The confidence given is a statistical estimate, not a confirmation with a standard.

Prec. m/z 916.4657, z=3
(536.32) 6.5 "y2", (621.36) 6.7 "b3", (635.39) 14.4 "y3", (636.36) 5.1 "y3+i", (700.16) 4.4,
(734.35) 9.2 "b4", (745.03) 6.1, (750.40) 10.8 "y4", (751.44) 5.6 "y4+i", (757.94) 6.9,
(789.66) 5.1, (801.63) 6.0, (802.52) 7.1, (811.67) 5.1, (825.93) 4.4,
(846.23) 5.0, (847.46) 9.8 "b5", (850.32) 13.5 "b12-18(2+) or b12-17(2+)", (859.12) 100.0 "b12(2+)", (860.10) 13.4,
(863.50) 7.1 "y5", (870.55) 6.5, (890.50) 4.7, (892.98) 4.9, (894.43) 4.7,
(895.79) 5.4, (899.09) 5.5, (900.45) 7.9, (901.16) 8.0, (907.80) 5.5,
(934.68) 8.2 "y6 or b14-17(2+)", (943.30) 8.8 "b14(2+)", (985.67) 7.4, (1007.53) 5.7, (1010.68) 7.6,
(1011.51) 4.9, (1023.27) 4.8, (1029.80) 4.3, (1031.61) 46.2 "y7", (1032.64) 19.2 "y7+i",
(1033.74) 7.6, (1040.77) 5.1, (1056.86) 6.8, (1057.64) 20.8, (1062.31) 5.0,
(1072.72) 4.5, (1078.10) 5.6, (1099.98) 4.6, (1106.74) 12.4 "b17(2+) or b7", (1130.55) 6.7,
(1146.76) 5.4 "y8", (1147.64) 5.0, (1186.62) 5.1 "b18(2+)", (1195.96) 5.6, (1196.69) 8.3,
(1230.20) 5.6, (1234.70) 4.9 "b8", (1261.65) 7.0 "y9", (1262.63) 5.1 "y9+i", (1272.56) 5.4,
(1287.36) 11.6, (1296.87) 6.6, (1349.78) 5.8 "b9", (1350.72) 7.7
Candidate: [+229.1629]-YEVLLC[+57.0215]VQDHDDPAIDVC[+57.0215]K[+229.1629]
Assignment confidence: secure
PTMs: a TMT 6/10/11-plex tag on the N-terminus, carbamidomethylation on C6, carbamidomethylation on C18 and a TMT 6/10/11-plex tag on K19; Precursor error: +1.5 ppm; Intensity explained: 54%; Bond coverage: 13 of 18; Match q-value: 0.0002; Protein: Ceramide glucosyltransferase (UGCG, Q16739); Species: Homo sapiens; Measured neutral mass: 2746.375 Da

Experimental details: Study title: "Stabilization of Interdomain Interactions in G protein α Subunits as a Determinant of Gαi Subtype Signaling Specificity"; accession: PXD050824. Sample from Homo sapiens. On-bead tryptic digestion of proximity-labeled proteins, TMT 11-plex labeling, high-pH reversed-phase fractionation into eight fractions; nanoLC C18 50 cm, Orbitrap Fusion with multinotch SPS-MS3 quantitation. Cleavage enzyme: trypsin. MS/MS on Orbitrap Fusion, fragmentation by CID. Fragment m/z values are accurate only to about 0.5.